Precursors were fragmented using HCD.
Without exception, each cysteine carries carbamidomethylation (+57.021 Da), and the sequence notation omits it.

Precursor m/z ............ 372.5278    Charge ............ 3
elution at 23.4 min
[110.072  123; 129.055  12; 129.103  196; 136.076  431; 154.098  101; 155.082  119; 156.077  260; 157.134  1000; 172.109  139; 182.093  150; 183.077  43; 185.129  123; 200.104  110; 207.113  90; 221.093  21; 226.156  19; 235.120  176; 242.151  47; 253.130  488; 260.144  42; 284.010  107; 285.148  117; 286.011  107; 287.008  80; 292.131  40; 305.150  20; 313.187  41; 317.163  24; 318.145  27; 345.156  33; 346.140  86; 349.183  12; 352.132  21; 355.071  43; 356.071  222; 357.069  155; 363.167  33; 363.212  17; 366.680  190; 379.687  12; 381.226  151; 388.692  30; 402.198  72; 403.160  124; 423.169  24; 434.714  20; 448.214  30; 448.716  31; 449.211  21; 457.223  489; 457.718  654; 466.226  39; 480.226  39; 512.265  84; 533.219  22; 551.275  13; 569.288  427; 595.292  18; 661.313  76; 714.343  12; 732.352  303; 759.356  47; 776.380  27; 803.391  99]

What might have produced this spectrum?
AIQAYGMKPH [99%]

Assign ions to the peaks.
m/z 110.072: immonium H
m/z 136.076: immonium Y
m/z 156.077: y1
m/z 157.134: a2
m/z 172.109: int. QA-CO
m/z 185.129: b2
m/z 200.104: int. QA
m/z 221.093: int. YG
m/z 226.156: int. KP
m/z 235.120: y2-H2O
m/z 242.151: int. IQ
m/z 253.130: y2
m/z 260.144: int. MK
m/z 285.148: y5^2
m/z 292.131: int. AYG
m/z 313.187: b3
m/z 317.163: int. GMK
m/z 352.132: int. YGM
m/z 363.167: int. QAY
m/z 363.212: y3-H2O
m/z 366.680: y6^2
m/z 381.226: y3
m/z 402.198: y7^2
m/z 423.169: int. AYGM
m/z 457.718: y8-NH3^2
m/z 466.226: y8^2
m/z 480.226: int. YGMK
m/z 512.265: y4
m/z 569.288: y5
m/z 732.352: y6
m/z 803.391: y7

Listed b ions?
b2 and b3.

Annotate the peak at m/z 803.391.
At m/z 803.391 the ion is y7, which denotes the last 7 residues (AYGMKPH), charge 1+.

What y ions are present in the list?
y1, y2, y3, y4, y5, y6, y7 and y8.

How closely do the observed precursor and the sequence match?
The mass error is +2.0 ppm, as the calculated m/z is 372.5271.